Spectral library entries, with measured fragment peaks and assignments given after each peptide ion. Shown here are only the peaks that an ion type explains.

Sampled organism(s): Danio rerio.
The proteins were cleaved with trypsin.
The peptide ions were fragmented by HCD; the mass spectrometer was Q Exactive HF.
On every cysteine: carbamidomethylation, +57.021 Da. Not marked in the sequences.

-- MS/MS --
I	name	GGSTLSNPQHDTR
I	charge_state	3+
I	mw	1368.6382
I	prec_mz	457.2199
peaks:
• 202.082,293 = b3
• 276.167,880 = y2
• 377.185,695 = y6 2+
• 478.207,273 = internal PQHD
• 528.252,371 = y4
• 534.265,367 = y9 2+
• 584.784,329 = y10 2+
• 753.367,1000 = y6
• 954.433,245 = y8
Confidence in the match: 99%